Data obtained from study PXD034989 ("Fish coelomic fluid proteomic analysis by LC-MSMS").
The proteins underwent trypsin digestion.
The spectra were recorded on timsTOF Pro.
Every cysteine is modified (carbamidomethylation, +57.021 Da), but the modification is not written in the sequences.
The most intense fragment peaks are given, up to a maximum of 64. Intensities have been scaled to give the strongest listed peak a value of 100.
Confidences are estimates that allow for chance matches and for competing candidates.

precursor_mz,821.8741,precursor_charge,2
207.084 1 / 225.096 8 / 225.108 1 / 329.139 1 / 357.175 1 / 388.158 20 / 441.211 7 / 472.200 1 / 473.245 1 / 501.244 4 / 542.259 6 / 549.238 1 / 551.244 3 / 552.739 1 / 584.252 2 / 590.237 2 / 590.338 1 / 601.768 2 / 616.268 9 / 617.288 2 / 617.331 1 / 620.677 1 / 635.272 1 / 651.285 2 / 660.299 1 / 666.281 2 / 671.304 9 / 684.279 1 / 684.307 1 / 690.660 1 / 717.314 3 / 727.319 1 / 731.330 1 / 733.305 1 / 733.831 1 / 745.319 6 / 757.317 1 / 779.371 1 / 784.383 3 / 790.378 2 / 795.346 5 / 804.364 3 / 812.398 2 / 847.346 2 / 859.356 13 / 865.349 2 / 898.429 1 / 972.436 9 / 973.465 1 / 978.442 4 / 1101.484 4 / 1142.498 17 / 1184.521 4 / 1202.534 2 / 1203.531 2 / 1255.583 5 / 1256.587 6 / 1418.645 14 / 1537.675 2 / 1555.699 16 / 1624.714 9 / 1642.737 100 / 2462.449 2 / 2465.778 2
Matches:
#1 SHYLDENIETYMK, 0.99
Elemental formula: C72H107N17O25S
Precursor mass error: -0.5 ppm
Explained intensity: 81%
Backbone bonds with an ion: 10 of 12
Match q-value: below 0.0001
Residues the ladder does not order: Y11-K13
Fragment assignments: 1642.737 prec, 388.158 b3, 1142.498 y9, 1555.699 y12, 1418.645 y11, 859.356 b7, 671.304 y5, 972.436 b8, 616.268 b5, 225.096 b2, 441.211 y3, 745.319 b6, 1256.587 y10 13C, 542.259 y4, 1255.583 y10, 501.244 b4, 1101.484 b9, 1184.521 b10-H2O, 784.383 y6, 551.244 b9(2+), 717.314 a6, 1537.675 y12-H2O, 601.768 b10(2+), 1203.531 b10 13C, 1202.534 b10, 473.245 a4, 898.429 y7, 357.175 internal ENI, 472.200 internal LDEN, 207.084 b2-H2O